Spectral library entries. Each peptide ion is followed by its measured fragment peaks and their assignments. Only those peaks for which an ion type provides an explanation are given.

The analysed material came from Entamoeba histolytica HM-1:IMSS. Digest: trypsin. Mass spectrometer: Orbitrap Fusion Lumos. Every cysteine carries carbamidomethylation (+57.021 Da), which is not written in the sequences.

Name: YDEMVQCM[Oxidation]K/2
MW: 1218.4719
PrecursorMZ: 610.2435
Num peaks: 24
129.102 27 y1-H2O+
130.086 6 y1-NH3+
136.076 100 Imm-Y
147.113 11 y1+
251.103 25 a2+
261.090 5 b2-H2O+
279.097 32 b2+
294.148 7 y2+
376.118 6 internal DEM
390.180 11 y3-CH4SO+
408.141 24 b3+
454.178 14 y3+
518.239 6 y4-CH4SO+
564.225 9 y4-H2O+
565.211 9 y4-NH3+
582.236 15 y4+
617.307 13 y5-CH4SO+
681.305 17 y5+
748.348 15 y6-CH4SO+
812.347 10 y6+
877.388 14 y7-CH4SO+
941.386 11 y7+
992.418 15 y8-CH4SO+
1056.414 8 y8+
Confidence: 99%

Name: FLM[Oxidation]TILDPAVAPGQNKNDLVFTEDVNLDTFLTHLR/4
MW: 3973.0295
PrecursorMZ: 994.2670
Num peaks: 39
284.124 37 internal DPA
288.203 17 y2+
339.203 43 internal PAVA
346.124 16 internal TED
362.175 34 internal LM[Oxidation]T
383.193 24 internal DPAV
397.211 18 internal LDPA
408.196 44 b3+
425.264 22 y3+
475.258 12 internal LM[Oxidation]TI
491.233 62 b4-H2O+
493.193 14 internal FTED
509.243 40 b4+
525.278 13 internal PGQNK
526.311 41 y4+
594.335 21 a5+
604.318 53 b5-H2O+
622.324 18 b5+
639.397 21 y5+
786.463 28 y6+
850.433 17 b7+
887.511 56 y7+
929.471 18 y24+++
1002.536 94 y8+
1018.525 12 b9+
1115.620 40 y9+
1229.666 100 y10+
1328.732 35 y11+
1385.195 25 y24-NH3++
1393.710 61 y24++
1420.719 15 y25-NH3++
1429.232 29 y25++
1443.759 35 y12+
1562.803 13 y28++
1563.302 27 y28++ 13C
1572.799 25 y13+
1673.842 33 y14+
1820.916 40 y15+
1919.983 13 y16+
Confidence: 99%

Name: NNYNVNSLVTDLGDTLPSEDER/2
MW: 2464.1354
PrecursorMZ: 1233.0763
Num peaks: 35
175.119 19 y1+
212.066 7 b2-NH3+
229.093 30 b2+
278.114 11 internal NY
304.161 37 y2+
375.129 7 b3-NH3+
392.158 24 b3+
419.190 7 y3+
489.174 9 b4-NH3+
491.226 5 internal NYNV
506.200 11 b4+
548.233 4 y4+
588.241 14 b5-NH3+
605.268 23 b5+
635.264 4 y5+
715.288 7 y6-NH3+
732.316 100 y6+
806.349 7 b7+
845.397 20 y7+
902.398 5 b8-NH3+
946.446 26 y8+
1018.496 5 b9+
1061.470 10 y9+
1118.495 30 y10+
1346.605 22 y12+
1429.653 4 y13-H2O+
1430.647 7 y13-H2O+ 13C
1447.658 56 y13+
1546.724 43 y14+
1659.797 17 y15+
1746.833 21 y16+
1843.858 8 y17-NH3+
1860.882 28 y17+
1959.931 8 y18+
2073.977 8 y19+
Confidence: 99%

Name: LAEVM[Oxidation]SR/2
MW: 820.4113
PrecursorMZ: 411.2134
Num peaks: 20
86.096 100 Imm-L/I
102.055 5 Imm-E
157.133 31 a2+
158.093 3 y1-NH3+
173.092 3 internal AE-CO
175.119 14 y1+
185.128 18 b2+
201.087 2 internal AE
201.123 3 internal EV-CO
229.118 3 internal EV
262.151 4 y2+
345.189 5 y3-CH4SO+
409.186 5 y3+
444.256 9 y4-CH4SO+
508.254 12 y4+
573.299 30 y5-CH4SO+
619.285 3 y5-H2O+
637.296 33 y5+
644.334 27 y6-CH4SO+
708.334 25 y6+
Confidence: 99%

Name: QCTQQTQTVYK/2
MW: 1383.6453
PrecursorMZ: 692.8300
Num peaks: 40
147.113 52 y1+
212.103 13 internal TQ-H2O
230.114 37 internal TQ
261.101 7 a2+
271.086 10 b2-H2O+
272.070 42 b2-NH3+
289.096 27 b2+
292.165 11 y2-H2O+
310.176 100 y2+
313.151 8 internal TQT-H2O
331.162 8 internal TQT
358.172 11 internal TQQ
372.134 25 b3-H2O+
373.117 9 b3-NH3+
390.144 14 b3+
409.244 21 y3+
489.252 11 y8-H2O++
500.192 9 b4-H2O+
501.177 7 b4-NH3+
510.292 35 y4+
518.203 7 b4+
540.276 8 y9-NH3++
621.324 10 y5-NH3+
629.235 11 b5-NH3+
638.350 23 y5+
683.824 78 precursor-H2O++
729.298 10 b6-H2O+
730.288 8 b6-NH3+
739.398 70 y6+
849.449 10 y7-H2O+
850.432 26 y7-NH3+
857.354 10 b7-H2O+
867.457 44 y7+
958.403 22 b8-H2O+
978.487 28 y8-NH3+
995.516 20 y8+
1057.472 19 b9-H2O+
1079.545 8 y9-NH3+
1096.562 58 y9+
1256.594 9 y10+
Confidence: 99%

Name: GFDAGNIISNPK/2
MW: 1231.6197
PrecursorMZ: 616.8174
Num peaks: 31
129.102 19 y1-H2O+
130.086 8 y1-NH3+
147.113 16 y1+
159.076 9 internal DA-CO
177.102 100 a2+
187.072 7 internal DA
200.139 12 internal NI-CO
201.124 4 internal IS
205.097 42 b2+
226.155 7 y2-H2O+
228.134 7 internal NI
244.093 7 internal DAG
244.166 38 y2+
263.103 7 internal FD
285.155 7 internal GNI
320.124 43 b3+
341.182 5 y3-NH3+
358.135 6 internal DAGN
358.208 15 y3+
391.161 4 b4+
428.215 5 y4-NH3+
445.241 31 y4+
545.197 7 b6-NH3+
558.324 44 y5+
658.286 4 b7-NH3+
671.407 24 y6+
785.451 13 y7+
842.473 43 y8+
913.509 25 y9+
1028.536 32 y10+
1068.513 8 b11-H2O+
Confidence: 99%